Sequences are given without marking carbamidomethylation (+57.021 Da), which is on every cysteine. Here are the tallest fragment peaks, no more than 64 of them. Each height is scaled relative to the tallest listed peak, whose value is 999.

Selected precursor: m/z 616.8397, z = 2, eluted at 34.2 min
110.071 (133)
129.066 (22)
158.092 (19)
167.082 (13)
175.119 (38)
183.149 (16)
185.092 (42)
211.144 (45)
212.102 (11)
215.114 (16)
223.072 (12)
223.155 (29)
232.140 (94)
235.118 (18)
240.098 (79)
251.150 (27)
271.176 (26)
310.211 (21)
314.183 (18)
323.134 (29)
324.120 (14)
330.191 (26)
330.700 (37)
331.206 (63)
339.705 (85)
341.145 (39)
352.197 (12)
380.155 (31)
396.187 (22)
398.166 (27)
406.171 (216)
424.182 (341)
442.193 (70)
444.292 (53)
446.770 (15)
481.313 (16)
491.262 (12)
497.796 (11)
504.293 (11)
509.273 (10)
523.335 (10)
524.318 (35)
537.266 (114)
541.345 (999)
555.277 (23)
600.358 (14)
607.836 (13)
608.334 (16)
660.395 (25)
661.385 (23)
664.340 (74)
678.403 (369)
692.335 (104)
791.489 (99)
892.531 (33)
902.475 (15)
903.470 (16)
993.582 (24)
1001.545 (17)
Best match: [-17.0265]-QQTTLHPLVGR 0.99
Elemental formula: C54H89N17O16 | Monoisotopic mass: 1231.6673 Da | Error: -2.0 ppm | Bonds covered: 9 of 10 | Species: Homo sapiens | Neutral mass: 1231.665 Da
Assignments: 541.345 is y_5, 678.403 is y_6, 424.182 is b_4-H2O, 110.071 is immonium H, 537.266 is b_5-H2O, 692.335 is b_6, 791.489 is y_7, 232.140 is y_2, 339.705 is y_6^2, 240.098 is b_2, 664.340 is a_6, 442.193 is b_4, 331.206 is y_3, 444.292 is y_4, 211.144 is internal PL, 341.145 is b_3, 175.119 is y_1, 524.318 is y_5-NH3, 892.531 is y_8, 323.134 is b_3-H2O, 223.155 is internal LH-CO, 251.150 is internal LH, 271.176 is y_5^2, 993.582 is y_9, 555.277 is b_5, 310.211 is internal PLV, 158.092 is y_1-NH3, 314.183 is y_3-NH3, 235.118 is internal HP, 1001.545 is b_9, 215.114 is y_2-NH3, 183.149 is internal PL-CO, 608.334 is prec-H2O^2 13C, 902.475 is b_8, 446.770 is y_8^2, 324.120 is b_3-NH3, 607.836 is prec-H2O^2, 223.072 is b_2-NH3, 352.197 is internal TLH, 212.102 is a_2

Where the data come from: Organism(s): Homo sapiens. The method of fragmentation was HCD.